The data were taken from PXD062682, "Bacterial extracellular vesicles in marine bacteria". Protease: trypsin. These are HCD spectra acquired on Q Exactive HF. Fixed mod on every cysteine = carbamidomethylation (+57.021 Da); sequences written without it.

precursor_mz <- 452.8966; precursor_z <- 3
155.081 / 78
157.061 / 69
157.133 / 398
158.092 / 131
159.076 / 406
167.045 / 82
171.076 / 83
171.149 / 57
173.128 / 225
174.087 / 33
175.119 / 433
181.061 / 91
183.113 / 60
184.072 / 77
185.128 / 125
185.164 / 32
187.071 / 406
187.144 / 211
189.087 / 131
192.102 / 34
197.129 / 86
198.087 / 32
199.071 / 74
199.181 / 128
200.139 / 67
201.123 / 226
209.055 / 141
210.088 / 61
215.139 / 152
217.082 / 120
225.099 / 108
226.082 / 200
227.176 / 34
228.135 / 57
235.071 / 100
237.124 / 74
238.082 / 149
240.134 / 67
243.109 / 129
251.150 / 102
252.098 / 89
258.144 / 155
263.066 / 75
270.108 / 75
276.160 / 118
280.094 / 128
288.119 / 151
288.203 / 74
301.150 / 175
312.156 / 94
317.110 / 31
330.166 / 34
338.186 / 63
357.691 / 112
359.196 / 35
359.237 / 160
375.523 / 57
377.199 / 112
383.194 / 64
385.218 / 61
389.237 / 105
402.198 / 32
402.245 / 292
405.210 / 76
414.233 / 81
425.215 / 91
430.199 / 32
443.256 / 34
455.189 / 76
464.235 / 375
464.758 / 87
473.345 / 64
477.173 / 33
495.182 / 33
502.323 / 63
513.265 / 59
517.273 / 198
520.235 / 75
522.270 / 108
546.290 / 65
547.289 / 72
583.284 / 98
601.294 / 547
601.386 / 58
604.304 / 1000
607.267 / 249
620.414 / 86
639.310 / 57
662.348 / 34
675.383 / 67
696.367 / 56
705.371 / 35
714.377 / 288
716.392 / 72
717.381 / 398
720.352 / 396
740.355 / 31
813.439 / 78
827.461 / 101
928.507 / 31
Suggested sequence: NQAESLIHSTEK
Assignment confidence: 0.99
Next best: nothing close
PTMs: none
Elemental formula: C56H93N17O22
Theoretical neutral mass: 1355.6681 Da
Precursor mass error: -0.1 ppm
Explained intensity: 26%
Bond coverage: 8 of 11
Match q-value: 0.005
Residues the ladder does not order: N1-Q2, E4-S5, E11-K12
What each peak is: {"b2-H2O": 225.10, "b2-NH3": 226.08, "b2": 243.11, "y2-H2O": 258.14, "AES-H2O internal": 270.11, "y2": 276.16, "AES internal": 288.12, "y5^2+": 301.15, "ESL-H2O internal": 312.16, "ESL internal": 330.17, "y6^2+": 357.69, "y3-H2O": 359.20, "y3": 377.20, "y7^2+": 414.23, "HSTE internal": 455.19, "y4": 464.24, "y9-H2O^2+": 513.27, "y9^2+": 522.27, "y5-H2O": 583.28, "y5": 601.29, "y6-H2O": 696.37, "y6": 714.38, "y7": 827.46}